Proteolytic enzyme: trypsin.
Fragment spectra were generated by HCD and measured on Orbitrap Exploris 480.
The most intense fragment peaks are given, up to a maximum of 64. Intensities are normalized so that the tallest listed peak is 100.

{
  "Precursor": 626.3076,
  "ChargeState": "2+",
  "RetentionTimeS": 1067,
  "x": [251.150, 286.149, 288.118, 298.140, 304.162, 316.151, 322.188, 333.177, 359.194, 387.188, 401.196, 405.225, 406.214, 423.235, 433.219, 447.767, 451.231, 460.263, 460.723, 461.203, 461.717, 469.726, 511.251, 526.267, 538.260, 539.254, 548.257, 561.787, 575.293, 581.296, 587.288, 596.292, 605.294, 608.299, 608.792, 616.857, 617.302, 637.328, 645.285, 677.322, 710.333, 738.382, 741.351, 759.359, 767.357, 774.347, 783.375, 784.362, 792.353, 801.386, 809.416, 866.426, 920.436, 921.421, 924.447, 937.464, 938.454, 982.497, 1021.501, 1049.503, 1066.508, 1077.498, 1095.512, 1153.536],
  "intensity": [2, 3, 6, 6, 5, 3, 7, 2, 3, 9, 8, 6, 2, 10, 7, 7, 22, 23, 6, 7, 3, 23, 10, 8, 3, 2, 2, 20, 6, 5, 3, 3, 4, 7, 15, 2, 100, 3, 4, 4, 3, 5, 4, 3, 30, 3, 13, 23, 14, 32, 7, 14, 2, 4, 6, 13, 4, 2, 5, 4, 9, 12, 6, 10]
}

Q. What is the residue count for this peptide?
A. Residue count: 10.

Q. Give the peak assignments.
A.
251.150: IH internal
286.149: y2-H2O
304.162: y2
322.188: AIH internal
401.196: y6^2+
423.235: a4
433.219: b4-H2O
451.231: b4
460.263: y3
460.723: y7-H2O^2+
469.726: y7^2+
526.267: y8^2+
539.254: b9^2+
561.787: y9^2+
575.293: y4
617.302: p-H2O^2+
677.322: b6
774.347: b7-H2O
783.375: y6-H2O
784.362: y6-NH3
792.353: b7
801.386: y6
920.436: y7-H2O
921.421: y7-NH3
938.454: y7
1049.503: a9
1077.498: b9

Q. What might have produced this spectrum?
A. EAIHPEDRER [99%]

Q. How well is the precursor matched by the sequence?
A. With a calculated m/z of 626.3075, the error comes to +0.2 ppm.

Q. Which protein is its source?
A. histidine kinase (MXAN_0612, Q1DEP3), residues 94 to 103.

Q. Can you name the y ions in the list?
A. y2, y3, y4, y6, y7, y8 and y9.